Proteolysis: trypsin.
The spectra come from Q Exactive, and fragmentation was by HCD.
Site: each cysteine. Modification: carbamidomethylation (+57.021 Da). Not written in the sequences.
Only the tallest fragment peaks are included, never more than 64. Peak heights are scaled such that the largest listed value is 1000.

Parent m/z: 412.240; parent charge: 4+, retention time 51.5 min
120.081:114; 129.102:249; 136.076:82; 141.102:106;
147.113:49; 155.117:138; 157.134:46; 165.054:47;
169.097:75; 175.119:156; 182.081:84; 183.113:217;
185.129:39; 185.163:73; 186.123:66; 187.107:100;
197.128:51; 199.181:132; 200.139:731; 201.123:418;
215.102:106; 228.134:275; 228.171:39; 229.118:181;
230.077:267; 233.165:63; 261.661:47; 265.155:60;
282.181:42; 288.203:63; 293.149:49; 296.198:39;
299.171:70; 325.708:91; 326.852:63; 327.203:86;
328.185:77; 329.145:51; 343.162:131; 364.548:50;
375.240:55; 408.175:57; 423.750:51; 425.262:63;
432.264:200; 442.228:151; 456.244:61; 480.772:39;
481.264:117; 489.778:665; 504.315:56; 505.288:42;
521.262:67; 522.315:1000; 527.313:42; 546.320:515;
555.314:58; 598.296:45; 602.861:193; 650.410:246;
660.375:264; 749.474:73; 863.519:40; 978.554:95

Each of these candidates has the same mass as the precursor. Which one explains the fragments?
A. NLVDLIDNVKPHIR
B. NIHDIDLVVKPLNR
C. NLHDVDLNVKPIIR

Selected: A, NLVDLIDNVKPHIR. Matched b and y ion counts: 22 for A, 2 for B and 3 for C.

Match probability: 99%
Ions assigned: 175.119 [y1], 187.107 [int VD-CO], 200.139 [a2], 201.123 [int DL-CO], 215.102 [int VD], 228.134 [b2], 228.171 [int VK], 229.118 [int DL], 230.077 [int DN], 261.661 [y4++], 288.203 [y2], 325.708 [y5++], 326.852 [y8+++], 327.203 [b3], 328.185 [int LVD], 329.145 [int DNV], 343.162 [int IDN], 364.548 [y9+++], 375.240 [y6++], 423.750 [y7-NH3++], 425.262 [y3], 432.264 [y7++], 442.228 [b4], 456.244 [int LIDN], 480.772 [y8-H2O++], 481.264 [y8-NH3++], 489.778 [y8++], 505.288 [y4-NH3], 522.315 [y4], 546.320 [y9++], 555.314 [b5], 602.861 [y10++], 650.410 [y5], 660.375 [y11++], 749.474 [y6], 863.519 [y7], 978.554 [y8]